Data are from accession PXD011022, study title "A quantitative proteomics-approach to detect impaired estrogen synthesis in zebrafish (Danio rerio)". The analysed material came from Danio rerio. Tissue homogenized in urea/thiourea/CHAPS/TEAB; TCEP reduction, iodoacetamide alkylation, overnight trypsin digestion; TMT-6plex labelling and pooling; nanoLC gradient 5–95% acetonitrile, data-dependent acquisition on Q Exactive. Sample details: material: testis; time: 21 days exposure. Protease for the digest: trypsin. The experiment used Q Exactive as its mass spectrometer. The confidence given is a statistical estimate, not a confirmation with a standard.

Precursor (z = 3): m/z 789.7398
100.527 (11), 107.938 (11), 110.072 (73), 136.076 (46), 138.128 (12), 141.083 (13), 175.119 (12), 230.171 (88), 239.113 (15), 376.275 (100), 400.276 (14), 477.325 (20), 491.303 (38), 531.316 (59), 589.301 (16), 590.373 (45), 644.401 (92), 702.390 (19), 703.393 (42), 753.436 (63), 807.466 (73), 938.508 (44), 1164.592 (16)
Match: (+229.16)-LGMLYMPEPDTHYVDK(+229.16) (99%)
Elemental formula: C102[13C]8H169N21[15N]2O30S2 | Theoretical neutral mass: 2366.2056 Da | Precursor error: -3.4 ppm | Bonds covered: 10 of 15 | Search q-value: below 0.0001 | Taxon: Danio rerio | Measured neutral mass: 2366.198 Da
Assignments: 376.275 -> y1, 491.303 -> y2, 590.373 -> y3, 753.436 -> y4, 400.276 -> b2, 531.316 -> b3, 644.401 -> b4, 807.466 -> b5, 938.508 -> b6, 1164.592 -> b8, 239.113 -> int(TH), 110.072 -> imm H, 136.076 -> imm Y, 230.171 -> cleaved tag